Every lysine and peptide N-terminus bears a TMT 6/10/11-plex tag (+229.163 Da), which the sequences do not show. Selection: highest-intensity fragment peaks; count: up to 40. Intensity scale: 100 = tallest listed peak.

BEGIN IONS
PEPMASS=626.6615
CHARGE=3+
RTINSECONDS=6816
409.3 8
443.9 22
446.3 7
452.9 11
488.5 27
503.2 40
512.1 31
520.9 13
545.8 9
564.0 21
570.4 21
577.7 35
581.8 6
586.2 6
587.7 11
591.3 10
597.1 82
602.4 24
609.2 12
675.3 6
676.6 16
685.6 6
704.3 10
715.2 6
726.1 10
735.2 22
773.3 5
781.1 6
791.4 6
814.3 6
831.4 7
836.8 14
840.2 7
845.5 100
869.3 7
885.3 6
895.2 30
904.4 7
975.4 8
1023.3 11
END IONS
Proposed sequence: VFEVSLADLQNDEVA (good)
Modified residues: only the fixed ones | Molecular formula: C80[13C]4H133N18[15N]O29 | Intensity explained: 36% | Cleavages seen: 9 of 14 | From protein: Small ribosomal subunit protein eS1 (RPS3A, P61247) | Location: 66-80 | Taxon: Homo sapiens | Cleavage: one end was not made by the enzyme
Matched peaks: y6 (675.3), b4 (704.3), b5 (791.4), b6 (904.4), b6^2+ (452.9), b7^2+ (488.5), b8^2+ (545.8), b9^2+ (602.4), b12^2+ (781.1), b13^2+ (845.5), b14^2+ (895.2), y8-H2O (885.3), b5-H2O (773.3)

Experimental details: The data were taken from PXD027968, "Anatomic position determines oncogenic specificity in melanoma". Biological source: Homo sapiens. Sample conditions: strain: WM3918; material: melanoma cells; genotype: CRKL overexpression; extract: anti-V5 immunoprecipitation; multiplexed groups: V5-tagged CRKL bait (6 replicates) and untagged CRKL control (5 replicates). Protease: trypsin. MS2 spectra: CID, acquired on Orbitrap Fusion Lumos. Fragment tolerance: 0.5 m/z.